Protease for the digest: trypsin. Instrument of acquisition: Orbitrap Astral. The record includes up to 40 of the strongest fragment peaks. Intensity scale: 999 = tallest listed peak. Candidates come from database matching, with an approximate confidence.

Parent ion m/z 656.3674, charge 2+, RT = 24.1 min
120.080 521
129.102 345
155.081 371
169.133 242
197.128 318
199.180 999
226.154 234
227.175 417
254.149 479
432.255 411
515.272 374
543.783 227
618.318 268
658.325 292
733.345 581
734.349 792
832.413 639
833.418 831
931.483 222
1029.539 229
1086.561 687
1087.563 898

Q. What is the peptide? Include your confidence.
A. ILGPVVDADGISR
Certainty: high, 99%

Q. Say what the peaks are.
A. {"a2": 199.180, "b2": 227.175, "internal GPV": 254.149, "y4": 432.255, "y6": 618.318, "y7": 733.345, "y8": 832.413, "y9": 931.483}

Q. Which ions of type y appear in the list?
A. y4, y6, y7, y8 and y9.

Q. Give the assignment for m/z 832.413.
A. The ion y8 gives the peak at m/z 832.413; it corresponds to the last 8 residues (VDADGISR), charge 1+.

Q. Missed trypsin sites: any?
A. No site was missed.

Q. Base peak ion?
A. The signal at m/z 199.180 is annotated a2: the first 2 residues (IL), charge 1+, minus CO.